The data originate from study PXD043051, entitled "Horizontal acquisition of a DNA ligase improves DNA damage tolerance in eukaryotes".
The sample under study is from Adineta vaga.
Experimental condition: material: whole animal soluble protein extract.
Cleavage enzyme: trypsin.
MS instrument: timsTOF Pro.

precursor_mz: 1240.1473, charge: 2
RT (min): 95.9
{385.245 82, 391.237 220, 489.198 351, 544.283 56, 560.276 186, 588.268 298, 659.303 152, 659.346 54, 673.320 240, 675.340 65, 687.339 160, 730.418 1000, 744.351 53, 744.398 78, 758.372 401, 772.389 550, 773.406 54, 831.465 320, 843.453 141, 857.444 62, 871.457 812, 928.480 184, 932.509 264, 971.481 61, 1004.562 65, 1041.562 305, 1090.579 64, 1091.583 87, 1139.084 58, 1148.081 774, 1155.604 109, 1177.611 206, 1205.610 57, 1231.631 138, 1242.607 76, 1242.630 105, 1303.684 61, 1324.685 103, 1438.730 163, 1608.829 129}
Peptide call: ALPDFEVVGLNFSSATTPELMLK
Posterior probability: 99%
Modifications: none; Cleavages seen: 14 of 22; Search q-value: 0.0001; Order taken from the database: A1-L2, P3-F5, S14-A15, P18-L20, M21-K23
Peak annotations: y3 at 391.237 | y6 at 730.418 | y7 at 831.465 | y8 at 932.509 | y10 at 1090.579 | y11 at 1177.611 | y12 at 1324.685 | y13 at 1438.730 | y15 at 1608.829 | y21^2 at 1148.081 | b5 at 544.283 | b6 at 673.320 | b7 at 772.389 | b8 at 871.457 | b9 at 928.480 | b10 at 1041.562 | b11 at 1155.604 | y21-H2O^2 at 1139.084 | a7 at 744.398 | prec-NH3^2 at 1231.631 | PDFE internal at 489.198 | PDFEV internal at 588.268 | PDFEVV internal at 687.339 | y10 M+1 at 1091.583